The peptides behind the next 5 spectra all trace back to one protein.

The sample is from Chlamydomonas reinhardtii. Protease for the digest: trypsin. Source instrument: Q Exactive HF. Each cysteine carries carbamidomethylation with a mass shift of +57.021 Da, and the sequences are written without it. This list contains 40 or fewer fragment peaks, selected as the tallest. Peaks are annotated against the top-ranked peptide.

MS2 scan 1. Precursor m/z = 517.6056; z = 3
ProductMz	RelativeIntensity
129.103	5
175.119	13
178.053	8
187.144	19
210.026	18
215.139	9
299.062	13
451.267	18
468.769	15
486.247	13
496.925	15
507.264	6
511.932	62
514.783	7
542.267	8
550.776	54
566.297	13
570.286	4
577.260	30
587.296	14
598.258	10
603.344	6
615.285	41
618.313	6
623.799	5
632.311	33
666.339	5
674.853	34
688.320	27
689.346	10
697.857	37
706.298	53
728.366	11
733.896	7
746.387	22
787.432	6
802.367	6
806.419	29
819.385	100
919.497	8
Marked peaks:
175.12: y1 +R
451.27: y3 +YI
566.30: y4 +D
468.77: y7++ +LTR
697.86: y12++
486.25: b5
615.29: b6 +E
728.37: b7 +L
550.78: b10++ +TRD
632.31: b11++ +Y
806.42: y6-NH3
919.50: y7-NH3
689.35: y12-NH3++
598.26: b6-NH3
542.27: b10-NH3++
623.80: b11-NH3++
587.30: a6
511.93: p-NH3+++
187.14: int. LT-CO
215.14: int. LT
Match: RGSQGELTRDYIR
Probability: 0.99
Competing matches: none

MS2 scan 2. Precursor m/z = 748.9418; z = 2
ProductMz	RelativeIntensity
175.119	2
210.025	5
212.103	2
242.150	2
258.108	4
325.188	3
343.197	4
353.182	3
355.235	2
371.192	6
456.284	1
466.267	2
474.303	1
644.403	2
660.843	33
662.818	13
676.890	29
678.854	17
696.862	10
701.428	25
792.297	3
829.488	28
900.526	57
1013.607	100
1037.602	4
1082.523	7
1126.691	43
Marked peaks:
175.12: y1 +R
474.30: y4 +LVS
644.40: y6 +GL
701.43: y7 +G
829.49: y8 +Q
900.53: y9 +A
1013.61: y10 +L
1126.69: y11 +I
258.11: b3 +EAG
371.19: b4 +L
353.18: b4-H2O
466.27: b5-H2O
343.20: a4
242.15: int. AGL
355.24: int. AGLI
Match: EAGLILAQGGLLVSR
Probability: 0.99
Competing matches: none

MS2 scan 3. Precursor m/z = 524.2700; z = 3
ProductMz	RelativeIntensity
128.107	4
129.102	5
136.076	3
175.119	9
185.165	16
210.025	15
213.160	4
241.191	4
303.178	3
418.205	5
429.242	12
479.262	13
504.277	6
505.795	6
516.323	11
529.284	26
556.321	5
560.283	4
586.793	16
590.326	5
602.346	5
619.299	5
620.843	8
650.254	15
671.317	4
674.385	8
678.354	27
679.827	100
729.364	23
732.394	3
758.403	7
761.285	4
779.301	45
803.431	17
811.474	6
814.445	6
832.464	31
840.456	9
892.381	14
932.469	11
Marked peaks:
175.12: y1 +R
429.24: y6++
529.28: y8++ +AE
586.79: y9++ +D
679.83: y11++ +GE
729.36: y12++ +V
213.16: b2 +LV
840.46: y6-NH3
671.32: y11-NH3++
185.17: a2
Match: LVGEDAEHRELFR
Probability: 0.99
Competing matches: none

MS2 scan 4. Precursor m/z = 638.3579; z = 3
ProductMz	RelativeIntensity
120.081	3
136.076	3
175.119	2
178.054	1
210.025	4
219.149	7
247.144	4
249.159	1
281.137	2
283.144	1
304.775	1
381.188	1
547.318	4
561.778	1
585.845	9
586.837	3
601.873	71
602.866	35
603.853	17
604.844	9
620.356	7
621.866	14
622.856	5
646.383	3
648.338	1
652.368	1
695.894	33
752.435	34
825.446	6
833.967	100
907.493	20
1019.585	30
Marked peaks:
175.12: y1 +R
547.32: y5
646.38: y6 +V
1019.59: y9 +PYL
652.37: y11++ +QR
695.89: y12++ +S
752.44: y13++ +L
833.97: y14++ +Y
907.49: y15++ +F
247.14: b2 +VF
825.45: y14-NH3++
219.15: a2
120.08: Imm-F
136.08: Imm-Y
Match: VFYLSQRPYLVTGTLR
Probability: 0.99
Competing matches: none

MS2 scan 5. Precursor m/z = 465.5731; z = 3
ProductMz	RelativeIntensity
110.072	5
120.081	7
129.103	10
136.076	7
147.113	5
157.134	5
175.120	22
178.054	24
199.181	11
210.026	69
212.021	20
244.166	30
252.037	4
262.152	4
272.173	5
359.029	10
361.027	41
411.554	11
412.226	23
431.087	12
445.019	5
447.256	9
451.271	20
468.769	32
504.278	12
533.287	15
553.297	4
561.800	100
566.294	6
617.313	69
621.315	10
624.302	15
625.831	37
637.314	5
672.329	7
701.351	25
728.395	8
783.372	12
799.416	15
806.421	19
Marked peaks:
175.12: y1 +R
451.27: y3 +YI
566.29: y4 +D
412.23: y6++ +TR
468.77: y7++ +L
533.29: y8++ +E
561.80: y9++ +G
625.83: y10++ +Q
806.42: y6-NH3
617.31: y10-NH3++
136.08: Imm-Y
Match: GSQGELTRDYIR
Probability: 0.99
Competing matches: none

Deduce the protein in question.
ABC transporter domain-containing protein (CHLRE_15g637761v5, A0A2K3CWL4).

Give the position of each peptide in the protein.
EAGLILAQGGLLVSR (97-111), RGSQGELTRDYIR (385-397), GSQGELTRDYIR (386-397), LVGEDAEHRELFR (439-451), VFYLSQRPYLVTGTLR (555-570).

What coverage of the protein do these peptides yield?
7% coverage, from 57 of 786 residues.